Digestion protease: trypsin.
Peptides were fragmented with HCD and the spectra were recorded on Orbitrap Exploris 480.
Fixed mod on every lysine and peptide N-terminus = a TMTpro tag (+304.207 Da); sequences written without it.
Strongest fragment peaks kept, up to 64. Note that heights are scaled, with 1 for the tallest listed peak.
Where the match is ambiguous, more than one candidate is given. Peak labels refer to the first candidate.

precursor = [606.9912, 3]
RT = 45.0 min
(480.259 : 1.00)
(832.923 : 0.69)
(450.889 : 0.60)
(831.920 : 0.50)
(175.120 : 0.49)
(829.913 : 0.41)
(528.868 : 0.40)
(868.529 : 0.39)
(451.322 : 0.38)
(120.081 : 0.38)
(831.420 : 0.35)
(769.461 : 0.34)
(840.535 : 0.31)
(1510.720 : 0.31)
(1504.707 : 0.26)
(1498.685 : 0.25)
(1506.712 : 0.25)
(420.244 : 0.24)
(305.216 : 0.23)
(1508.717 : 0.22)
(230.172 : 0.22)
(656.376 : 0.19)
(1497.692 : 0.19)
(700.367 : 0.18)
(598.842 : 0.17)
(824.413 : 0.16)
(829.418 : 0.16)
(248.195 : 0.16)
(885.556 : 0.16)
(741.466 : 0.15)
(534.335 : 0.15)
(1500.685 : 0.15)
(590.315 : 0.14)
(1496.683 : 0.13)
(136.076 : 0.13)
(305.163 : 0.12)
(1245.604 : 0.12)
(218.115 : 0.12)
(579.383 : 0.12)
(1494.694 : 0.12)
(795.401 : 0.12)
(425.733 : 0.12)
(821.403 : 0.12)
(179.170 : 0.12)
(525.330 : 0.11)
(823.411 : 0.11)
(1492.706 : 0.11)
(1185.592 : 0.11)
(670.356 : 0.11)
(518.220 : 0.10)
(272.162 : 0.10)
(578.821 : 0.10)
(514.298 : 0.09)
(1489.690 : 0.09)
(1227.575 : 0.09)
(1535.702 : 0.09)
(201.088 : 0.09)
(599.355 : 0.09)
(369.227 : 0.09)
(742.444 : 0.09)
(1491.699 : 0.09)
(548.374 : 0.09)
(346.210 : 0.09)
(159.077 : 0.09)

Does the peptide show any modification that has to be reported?
Negative.

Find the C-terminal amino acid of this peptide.
R (arginine).

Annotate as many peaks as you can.
y1 = 175.120, y4 = 480.259, y6^2+ = 514.298, y7^2+ = 578.821, y9^2+ = 700.367, b1 = 420.244, b6^2+ = 670.356, y2-17 = 305.163, imm F = 120.081, intact tag = 305.216

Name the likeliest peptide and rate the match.
DNEEKDSAFR
P(correct): 99%

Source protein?
Transportin-1 (Tnpo1, Q8BFY9), residues 814 to 823; it is shared, with other genes numbering 1.

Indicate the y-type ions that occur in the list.
y1, y4, y6, y7 and y9.